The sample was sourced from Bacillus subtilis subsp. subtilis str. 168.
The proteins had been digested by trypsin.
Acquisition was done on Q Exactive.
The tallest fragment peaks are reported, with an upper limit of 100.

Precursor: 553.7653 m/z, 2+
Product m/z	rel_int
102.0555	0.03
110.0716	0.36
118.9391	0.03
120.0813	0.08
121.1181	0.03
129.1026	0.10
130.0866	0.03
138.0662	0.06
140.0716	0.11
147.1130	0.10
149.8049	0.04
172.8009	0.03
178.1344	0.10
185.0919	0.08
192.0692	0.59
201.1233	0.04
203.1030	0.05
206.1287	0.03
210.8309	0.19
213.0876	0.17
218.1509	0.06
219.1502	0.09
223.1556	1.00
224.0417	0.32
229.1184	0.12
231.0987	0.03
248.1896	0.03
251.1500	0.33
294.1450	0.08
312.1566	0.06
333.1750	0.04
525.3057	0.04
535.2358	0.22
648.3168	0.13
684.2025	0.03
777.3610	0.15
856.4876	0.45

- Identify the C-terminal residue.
  K, lysine.

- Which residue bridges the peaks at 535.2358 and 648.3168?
  The distance between the peaks is 113.0810, which fits the residue mass of leucine or isoleucine (L/I), 113.0841.

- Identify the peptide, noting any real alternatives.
  ETVEISDDAK
Certainty: almost certain

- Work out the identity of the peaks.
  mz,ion
147.1130,y1
218.1509,y2
333.1750,y3
535.2358,y5
648.3168,y6
777.3610,y7
231.0987,b2
129.1026,y1-H2O
130.0866,y1-NH3
201.1233,y2-NH3
213.0876,b2-H2O
312.1566,b3-H2O
102.0555,a1
203.1030,a2

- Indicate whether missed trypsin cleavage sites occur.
  No missed cleavages.

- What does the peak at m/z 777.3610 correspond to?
  The signal at m/z 777.3610 is annotated y7: the last 7 residues (EISDDAK), charge 1+.